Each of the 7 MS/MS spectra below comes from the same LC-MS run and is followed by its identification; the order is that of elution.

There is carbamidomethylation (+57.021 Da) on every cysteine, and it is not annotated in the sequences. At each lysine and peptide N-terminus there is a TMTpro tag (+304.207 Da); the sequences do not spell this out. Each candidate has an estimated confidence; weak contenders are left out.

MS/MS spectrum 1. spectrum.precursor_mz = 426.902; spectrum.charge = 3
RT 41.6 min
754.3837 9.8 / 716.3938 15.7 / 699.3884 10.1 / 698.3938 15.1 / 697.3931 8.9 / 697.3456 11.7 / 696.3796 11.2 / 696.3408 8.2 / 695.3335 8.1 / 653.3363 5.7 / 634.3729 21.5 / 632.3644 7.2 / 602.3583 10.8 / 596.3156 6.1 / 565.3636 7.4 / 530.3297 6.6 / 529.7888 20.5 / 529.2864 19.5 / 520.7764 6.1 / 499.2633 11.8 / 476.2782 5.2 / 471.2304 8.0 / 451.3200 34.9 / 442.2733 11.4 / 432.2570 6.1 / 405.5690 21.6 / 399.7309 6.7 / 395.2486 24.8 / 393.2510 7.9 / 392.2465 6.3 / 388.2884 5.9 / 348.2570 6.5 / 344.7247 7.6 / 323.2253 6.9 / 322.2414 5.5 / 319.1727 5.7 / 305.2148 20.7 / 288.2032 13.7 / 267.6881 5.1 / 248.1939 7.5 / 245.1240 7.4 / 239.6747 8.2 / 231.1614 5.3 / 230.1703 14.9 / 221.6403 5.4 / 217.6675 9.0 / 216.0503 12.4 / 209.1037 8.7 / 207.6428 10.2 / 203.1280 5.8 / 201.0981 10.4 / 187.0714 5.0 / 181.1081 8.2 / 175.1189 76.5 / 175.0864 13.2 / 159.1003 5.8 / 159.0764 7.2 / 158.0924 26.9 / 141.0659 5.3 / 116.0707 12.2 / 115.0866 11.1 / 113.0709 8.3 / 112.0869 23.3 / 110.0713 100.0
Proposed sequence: RTGPPM(+15.99)GSR [90%]
Monoisotopic mass: 1277.6835 Da
Explained intensity: 28%
Bonds covered: 3 of 8
Peak labels: 112.0869 -> Imm-R-NH3, 158.0924 -> y1-NH3, 175.1189 -> y1, 231.1614 -> b1^2+, 245.1240 -> y2-NH3, 305.2148 -> whole tag, 319.1727 -> y3, 405.5690 -> parent-CH4SO^3+, 499.2633 -> y5-CH4SO, 596.3156 -> y6-CH4SO, 602.3583 -> b3-NH3, 653.3363 -> y7-CH4SO, 754.3837 -> y8-CH4SO

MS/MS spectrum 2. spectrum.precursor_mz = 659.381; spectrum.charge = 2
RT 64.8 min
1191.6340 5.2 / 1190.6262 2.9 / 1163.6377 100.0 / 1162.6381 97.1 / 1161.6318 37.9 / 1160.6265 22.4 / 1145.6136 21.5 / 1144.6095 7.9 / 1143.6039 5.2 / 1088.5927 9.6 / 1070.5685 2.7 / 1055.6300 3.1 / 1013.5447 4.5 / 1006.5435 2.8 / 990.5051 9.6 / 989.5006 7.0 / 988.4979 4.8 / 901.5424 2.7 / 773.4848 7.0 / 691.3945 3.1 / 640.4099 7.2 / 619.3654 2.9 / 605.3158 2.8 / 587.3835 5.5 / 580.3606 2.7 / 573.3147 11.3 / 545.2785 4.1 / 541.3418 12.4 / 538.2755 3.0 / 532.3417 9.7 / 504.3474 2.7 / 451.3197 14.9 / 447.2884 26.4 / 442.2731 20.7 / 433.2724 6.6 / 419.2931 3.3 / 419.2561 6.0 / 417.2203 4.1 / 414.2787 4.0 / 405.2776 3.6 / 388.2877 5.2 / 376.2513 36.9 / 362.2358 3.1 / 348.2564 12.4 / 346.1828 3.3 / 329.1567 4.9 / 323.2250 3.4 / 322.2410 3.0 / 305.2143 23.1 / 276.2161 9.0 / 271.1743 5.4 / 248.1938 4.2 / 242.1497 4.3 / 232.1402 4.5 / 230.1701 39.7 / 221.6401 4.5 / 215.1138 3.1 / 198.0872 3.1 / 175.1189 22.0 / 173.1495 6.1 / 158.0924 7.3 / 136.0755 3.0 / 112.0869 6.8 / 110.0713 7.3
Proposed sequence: GGLQLQANGR [90%]
Monoisotopic mass: 1316.7485 Da
Explained intensity: 16%
Bonds covered: 8 of 9
Peak labels: 112.0869 -> Imm-R-NH3, 158.0924 -> y1-NH3, 175.1189 -> y1, 215.1138 -> y2-NH3, 232.1402 -> y2, 305.2143 -> whole tag, 329.1567 -> y3-NH3, 346.1828 -> y3, 362.2358 -> b1, 417.2203 -> y4, 419.2561 -> b2, 504.3474 -> a3, 532.3417 -> b3, 545.2785 -> y5, 773.4848 -> b5, 901.5424 -> b6

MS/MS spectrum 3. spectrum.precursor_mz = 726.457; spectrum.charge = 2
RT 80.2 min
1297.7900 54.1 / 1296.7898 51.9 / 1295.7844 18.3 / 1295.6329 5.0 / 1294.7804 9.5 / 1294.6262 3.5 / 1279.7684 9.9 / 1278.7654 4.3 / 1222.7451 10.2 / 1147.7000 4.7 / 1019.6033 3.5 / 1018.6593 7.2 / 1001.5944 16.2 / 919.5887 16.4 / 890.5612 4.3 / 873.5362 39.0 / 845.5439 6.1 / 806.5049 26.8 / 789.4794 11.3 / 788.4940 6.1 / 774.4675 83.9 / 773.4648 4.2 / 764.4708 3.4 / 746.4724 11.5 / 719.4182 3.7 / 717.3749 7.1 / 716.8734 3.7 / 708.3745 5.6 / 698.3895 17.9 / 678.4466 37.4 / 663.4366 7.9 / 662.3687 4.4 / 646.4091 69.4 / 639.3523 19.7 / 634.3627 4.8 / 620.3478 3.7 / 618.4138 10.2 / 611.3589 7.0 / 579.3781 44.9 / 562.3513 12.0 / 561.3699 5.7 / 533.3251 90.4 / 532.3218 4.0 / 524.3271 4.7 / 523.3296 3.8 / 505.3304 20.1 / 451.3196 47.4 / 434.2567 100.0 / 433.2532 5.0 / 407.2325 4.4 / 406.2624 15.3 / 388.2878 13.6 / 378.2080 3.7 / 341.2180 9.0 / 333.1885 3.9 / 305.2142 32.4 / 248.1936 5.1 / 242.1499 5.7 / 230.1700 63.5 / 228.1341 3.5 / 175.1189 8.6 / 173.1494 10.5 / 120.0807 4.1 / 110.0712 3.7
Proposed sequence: EVIQVQK [99%]
Monoisotopic mass: 1450.9005 Da
Explained intensity: 64%
Bonds covered: 6 of 6
Peak labels: 228.1341 -> internal QV, 242.1499 -> internal IQ, 305.2142 -> whole tag, 341.2180 -> internal VIQ, 406.2624 -> a1, 434.2567 -> b1, 451.3196 -> y1, 505.3304 -> a2, 533.3251 -> b2, 561.3699 -> y2-H2O, 562.3513 -> y2-NH3, 579.3781 -> y2, 618.4138 -> a3, 646.4091 -> b3, 678.4466 -> y3, 746.4724 -> a4, 774.4675 -> b4, 788.4940 -> y4-H2O, 789.4794 -> y4-NH3, 806.5049 -> y4, 845.5439 -> a5, 873.5362 -> b5, 919.5887 -> y5, 1001.5944 -> b6, 1018.6593 -> y6

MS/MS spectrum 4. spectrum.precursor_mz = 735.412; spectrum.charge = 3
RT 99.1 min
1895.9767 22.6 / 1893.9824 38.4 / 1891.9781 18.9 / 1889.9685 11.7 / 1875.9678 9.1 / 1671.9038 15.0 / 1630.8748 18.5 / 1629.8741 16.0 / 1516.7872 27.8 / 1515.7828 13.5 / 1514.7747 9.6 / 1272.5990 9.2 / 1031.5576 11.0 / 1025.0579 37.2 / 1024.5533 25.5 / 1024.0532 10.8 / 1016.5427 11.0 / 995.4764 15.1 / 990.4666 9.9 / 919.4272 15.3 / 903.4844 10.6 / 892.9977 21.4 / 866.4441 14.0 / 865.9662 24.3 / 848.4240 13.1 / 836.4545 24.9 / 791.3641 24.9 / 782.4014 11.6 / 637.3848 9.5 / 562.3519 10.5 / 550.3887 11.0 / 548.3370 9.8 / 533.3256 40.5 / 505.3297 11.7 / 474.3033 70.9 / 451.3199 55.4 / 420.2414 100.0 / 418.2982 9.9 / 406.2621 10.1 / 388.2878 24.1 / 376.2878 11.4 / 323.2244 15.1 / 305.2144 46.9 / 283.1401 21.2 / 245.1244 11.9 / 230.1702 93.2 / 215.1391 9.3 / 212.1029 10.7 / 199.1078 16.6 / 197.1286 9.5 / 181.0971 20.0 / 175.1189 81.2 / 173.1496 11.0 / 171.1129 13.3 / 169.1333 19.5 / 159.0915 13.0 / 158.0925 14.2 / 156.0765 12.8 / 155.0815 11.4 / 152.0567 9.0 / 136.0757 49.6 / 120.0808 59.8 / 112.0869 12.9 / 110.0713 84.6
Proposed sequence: DIPFKENYDVLSR [99%]
Monoisotopic mass: 2203.2134 Da
Explained intensity: 41%
Bonds covered: 6 of 12
Peak labels: 112.0869 -> Imm-R-NH3, 120.0808 -> Imm-F, 136.0757 -> Imm-Y, 158.0925 -> y1-NH3, 175.1189 -> y1, 245.1244 -> y2-NH3, 305.2144 -> whole tag, 420.2414 -> b1, 474.3033 -> y4, 505.3297 -> a2, 533.3256 -> b2, 836.4545 -> y11^2+, 848.4240 -> y7-H2O, 865.9662 -> b9^2+, 866.4441 -> y7, 892.9977 -> y12^2+, 995.4764 -> y8, 1671.9038 -> y11

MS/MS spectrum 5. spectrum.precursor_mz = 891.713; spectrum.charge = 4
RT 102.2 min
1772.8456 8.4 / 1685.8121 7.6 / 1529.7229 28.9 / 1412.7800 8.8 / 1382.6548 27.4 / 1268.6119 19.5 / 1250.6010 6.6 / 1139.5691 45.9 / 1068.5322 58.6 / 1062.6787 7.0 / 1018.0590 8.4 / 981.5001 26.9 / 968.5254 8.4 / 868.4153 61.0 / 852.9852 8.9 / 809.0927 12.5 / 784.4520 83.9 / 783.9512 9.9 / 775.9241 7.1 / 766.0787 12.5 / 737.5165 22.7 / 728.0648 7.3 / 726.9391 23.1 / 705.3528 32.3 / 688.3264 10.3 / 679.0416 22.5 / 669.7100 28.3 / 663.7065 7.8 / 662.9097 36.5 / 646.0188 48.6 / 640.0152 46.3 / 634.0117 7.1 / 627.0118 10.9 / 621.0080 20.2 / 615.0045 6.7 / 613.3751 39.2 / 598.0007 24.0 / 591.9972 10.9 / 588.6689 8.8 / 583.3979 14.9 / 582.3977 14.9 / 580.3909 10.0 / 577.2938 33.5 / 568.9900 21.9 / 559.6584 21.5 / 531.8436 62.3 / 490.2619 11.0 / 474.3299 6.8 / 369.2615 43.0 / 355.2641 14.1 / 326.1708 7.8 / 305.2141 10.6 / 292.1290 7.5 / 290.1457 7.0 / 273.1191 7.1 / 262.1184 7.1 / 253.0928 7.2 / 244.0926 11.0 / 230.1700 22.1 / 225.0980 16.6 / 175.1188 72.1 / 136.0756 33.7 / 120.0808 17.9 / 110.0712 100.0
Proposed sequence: KPLDYVQDHSSGVFNEASLYQSSIDR [99%]
Monoisotopic mass: 3562.8189 Da
Explained intensity: 82%
Bonds covered: 23 of 25
Peak labels: 110.0712 -> Imm-H, 120.0808 -> Imm-F, 136.0756 -> Imm-Y, 175.1188 -> y1, 225.0980 -> internal HS, 244.0926 -> internal QD, 253.0928 -> internal DH, 262.1184 -> internal FN, 273.1191 -> y2-NH3, 290.1457 -> y2, 292.1290 -> internal YQ, 305.2141 -> whole tag, 326.1708 -> internal PLD, 369.2615 -> b1^2+, 474.3299 -> b3^2+, 490.2619 -> y4, 531.8436 -> b4^2+, 568.9900 -> b9^3+, 577.2938 -> y5, 598.0007 -> b10^3+, 613.3751 -> b5^2+, 627.0118 -> b11^3+, 646.0188 -> b12^3+, 662.9097 -> b6^2+, 679.0416 -> b13^3+, 688.3264 -> y6-NH3, 705.3528 -> y6, 726.9391 -> b7^2+, 728.0648 -> b14^3+, 737.5165 -> b1, 766.0787 -> b15^3+, 784.4520 -> b8^2+, 809.0927 -> b16^3+, 852.9852 -> b9^2+, 868.4153 -> y7, 968.5254 -> b12^2+, 981.5001 -> y8, 1018.0590 -> b13^2+, 1062.6787 -> b4, 1068.5322 -> y9, 1139.5691 -> y10, 1250.6010 -> y11-H2O, 1268.6119 -> y11, 1382.6548 -> y12, 1529.7229 -> y13, 1685.8121 -> y15, 1772.8456 -> y16

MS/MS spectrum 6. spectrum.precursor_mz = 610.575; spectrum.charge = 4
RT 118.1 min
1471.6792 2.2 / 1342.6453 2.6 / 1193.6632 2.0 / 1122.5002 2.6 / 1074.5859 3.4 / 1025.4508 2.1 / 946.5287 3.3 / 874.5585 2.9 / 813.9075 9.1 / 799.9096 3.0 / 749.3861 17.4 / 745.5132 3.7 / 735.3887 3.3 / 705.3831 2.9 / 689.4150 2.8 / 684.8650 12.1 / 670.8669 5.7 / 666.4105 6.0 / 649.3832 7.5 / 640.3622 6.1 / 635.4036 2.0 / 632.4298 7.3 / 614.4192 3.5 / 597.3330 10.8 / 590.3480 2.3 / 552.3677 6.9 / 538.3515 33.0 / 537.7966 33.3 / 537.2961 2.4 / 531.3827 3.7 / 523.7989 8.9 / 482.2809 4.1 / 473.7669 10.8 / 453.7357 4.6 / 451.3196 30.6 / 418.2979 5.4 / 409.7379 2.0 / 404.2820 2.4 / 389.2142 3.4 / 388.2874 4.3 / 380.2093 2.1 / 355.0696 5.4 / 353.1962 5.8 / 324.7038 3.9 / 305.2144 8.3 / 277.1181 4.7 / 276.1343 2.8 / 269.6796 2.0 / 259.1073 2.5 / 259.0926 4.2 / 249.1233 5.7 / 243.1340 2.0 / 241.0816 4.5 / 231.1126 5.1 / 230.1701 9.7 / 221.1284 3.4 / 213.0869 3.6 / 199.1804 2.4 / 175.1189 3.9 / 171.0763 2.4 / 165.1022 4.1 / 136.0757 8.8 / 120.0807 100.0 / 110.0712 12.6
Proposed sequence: REDIQQFFEEFQSK [99%]
Monoisotopic mass: 2438.2727 Da
Explained intensity: 64%
Bonds covered: 10 of 13
Peak labels: 120.0807 -> Imm-F, 241.0816 -> internal EE-H2O, 249.1233 -> internal FE-CO, 259.0926 -> internal EE, 259.1073 -> internal FE-H2O, 269.6796 -> y2^2+, 276.1343 -> internal QF, 277.1181 -> internal FE, 305.2144 -> whole tag, 324.7038 -> y3-H2O^2+, 353.1962 -> b3^2+, 409.7379 -> b4^2+, 451.3196 -> y1, 473.7669 -> b5^2+, 537.7966 -> b6^2+, 538.3515 -> y2, 649.3832 -> y3-NH3, 666.4105 -> y3, 684.8650 -> b8^2+, 705.3831 -> b3, 749.3861 -> b9^2+, 813.9075 -> b10^2+, 946.5287 -> b5, 1074.5859 -> b6

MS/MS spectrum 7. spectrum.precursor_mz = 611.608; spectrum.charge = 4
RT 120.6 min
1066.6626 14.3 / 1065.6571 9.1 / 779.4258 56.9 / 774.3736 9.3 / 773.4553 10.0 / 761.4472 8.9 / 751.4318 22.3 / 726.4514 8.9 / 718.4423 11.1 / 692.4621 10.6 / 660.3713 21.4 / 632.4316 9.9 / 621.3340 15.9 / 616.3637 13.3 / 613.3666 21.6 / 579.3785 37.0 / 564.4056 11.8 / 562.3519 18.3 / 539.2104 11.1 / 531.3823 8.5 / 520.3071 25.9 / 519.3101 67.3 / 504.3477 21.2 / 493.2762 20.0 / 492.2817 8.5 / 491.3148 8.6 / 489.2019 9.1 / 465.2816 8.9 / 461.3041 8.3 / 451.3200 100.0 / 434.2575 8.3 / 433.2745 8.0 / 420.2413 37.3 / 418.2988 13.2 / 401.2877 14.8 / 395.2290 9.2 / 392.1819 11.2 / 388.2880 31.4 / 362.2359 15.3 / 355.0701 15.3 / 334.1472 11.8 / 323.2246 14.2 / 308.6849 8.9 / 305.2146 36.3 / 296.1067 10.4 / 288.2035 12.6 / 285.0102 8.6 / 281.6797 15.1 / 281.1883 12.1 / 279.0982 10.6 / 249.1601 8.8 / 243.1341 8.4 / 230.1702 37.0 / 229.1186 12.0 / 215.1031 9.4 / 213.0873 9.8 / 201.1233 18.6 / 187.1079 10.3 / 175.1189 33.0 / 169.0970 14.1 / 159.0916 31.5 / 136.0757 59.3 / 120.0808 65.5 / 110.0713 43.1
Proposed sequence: DVPYPPPLSPAIEAIQK [90%]
Monoisotopic mass: 2442.4019 Da
Explained intensity: 39%
Bonds covered: 7 of 16
Peak labels: 136.0757 -> Imm-Y, 281.6797 -> y2-NH3^2+, 305.2146 -> whole tag, 395.2290 -> internal PPLS, 420.2413 -> b1, 451.3200 -> y1, 491.3148 -> a2, 492.2817 -> internal PPPLS, 519.3101 -> b2, 562.3519 -> y2-NH3, 579.3785 -> y2, 616.3637 -> b3, 692.4621 -> y3, 751.4318 -> a4, 779.4258 -> b4

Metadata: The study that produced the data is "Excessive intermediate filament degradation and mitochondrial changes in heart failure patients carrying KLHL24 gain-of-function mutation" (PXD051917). Taxonomy: Homo sapiens. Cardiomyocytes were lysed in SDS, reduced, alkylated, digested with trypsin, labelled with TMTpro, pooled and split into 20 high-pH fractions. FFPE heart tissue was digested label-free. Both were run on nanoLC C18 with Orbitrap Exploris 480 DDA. For digestion, trypsin was used. Instrument used: Orbitrap Exploris 480. Fragmentation used: HCD.